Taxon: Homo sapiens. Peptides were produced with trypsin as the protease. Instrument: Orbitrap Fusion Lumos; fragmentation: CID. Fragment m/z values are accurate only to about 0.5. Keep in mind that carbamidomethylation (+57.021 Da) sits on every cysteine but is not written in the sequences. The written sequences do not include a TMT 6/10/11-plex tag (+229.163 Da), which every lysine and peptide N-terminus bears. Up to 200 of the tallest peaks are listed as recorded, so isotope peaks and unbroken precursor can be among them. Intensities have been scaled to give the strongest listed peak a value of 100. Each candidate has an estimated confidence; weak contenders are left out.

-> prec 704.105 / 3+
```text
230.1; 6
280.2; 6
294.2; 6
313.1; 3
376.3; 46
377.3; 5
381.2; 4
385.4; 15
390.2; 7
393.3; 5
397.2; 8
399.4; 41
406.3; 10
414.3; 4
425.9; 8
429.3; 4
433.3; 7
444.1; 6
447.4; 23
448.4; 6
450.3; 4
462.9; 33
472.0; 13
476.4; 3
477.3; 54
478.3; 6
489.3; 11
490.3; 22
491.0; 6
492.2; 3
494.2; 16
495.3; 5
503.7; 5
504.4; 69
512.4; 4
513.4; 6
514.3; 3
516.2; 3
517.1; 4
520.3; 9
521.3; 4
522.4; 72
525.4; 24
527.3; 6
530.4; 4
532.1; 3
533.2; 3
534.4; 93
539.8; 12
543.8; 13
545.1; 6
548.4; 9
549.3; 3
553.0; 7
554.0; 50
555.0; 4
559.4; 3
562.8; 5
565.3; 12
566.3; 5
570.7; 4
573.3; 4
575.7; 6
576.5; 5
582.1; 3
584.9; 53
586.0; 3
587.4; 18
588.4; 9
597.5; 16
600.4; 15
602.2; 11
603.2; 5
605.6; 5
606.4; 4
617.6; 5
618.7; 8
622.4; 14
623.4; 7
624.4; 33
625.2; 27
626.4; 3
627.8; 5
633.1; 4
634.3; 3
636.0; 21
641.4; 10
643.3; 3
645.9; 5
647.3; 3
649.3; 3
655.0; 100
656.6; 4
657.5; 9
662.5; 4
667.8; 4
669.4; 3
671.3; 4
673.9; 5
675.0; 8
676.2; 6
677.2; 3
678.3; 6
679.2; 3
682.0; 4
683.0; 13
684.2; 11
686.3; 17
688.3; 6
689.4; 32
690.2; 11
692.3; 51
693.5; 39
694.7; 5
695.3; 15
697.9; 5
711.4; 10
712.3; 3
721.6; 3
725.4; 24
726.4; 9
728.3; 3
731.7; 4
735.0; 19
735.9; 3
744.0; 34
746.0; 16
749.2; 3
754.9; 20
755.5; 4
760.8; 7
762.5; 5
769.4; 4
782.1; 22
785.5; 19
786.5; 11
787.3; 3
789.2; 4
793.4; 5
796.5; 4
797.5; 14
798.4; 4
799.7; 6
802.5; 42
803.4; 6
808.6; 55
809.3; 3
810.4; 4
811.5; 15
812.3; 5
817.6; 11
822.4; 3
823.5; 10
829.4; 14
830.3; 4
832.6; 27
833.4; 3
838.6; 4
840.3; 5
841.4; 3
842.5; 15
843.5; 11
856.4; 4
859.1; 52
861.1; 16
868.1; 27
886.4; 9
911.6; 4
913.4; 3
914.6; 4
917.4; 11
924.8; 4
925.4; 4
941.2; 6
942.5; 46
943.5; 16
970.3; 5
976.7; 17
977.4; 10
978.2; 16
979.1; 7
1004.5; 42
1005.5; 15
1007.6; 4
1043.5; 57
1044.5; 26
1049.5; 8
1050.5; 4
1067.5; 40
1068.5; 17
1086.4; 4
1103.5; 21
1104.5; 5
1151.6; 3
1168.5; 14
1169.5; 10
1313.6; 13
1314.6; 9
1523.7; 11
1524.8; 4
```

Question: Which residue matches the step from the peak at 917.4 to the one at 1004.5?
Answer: The gap comes to 87.1. The residue that fits is serine (S), residue mass 87.0.

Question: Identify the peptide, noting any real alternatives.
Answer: KPLPLVSDLSLVQSR
Probability correct: 0.99

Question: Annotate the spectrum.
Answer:
y3	390.2
b3++	399.4
y4	489.3
b5++	504.4
b6++	554.0
b1	587.4
b1 13C	588.4
b7++	597.5
y5	602.2
y5 13C	603.2
b8++	655.0
y12++	657.5
y6	689.4
y6 13C	690.2
b9++	711.4
b10-H2O++	746.0
b10++	754.9
b3	797.5
b3 13C	798.4
y7	802.5
y7 13C	803.4
b11++	811.5
b12++	861.1
y8	917.4
y9	1004.5
y9 13C	1005.5
y10	1103.5
y10 13C	1104.5
y12	1313.6
y12 13C	1314.6
y14	1523.7
y14 13C	1524.8

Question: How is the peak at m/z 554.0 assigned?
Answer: The ion observed at m/z 554.0 is b6++. It represents the first 6 residues (KPLPLV), charge 2+.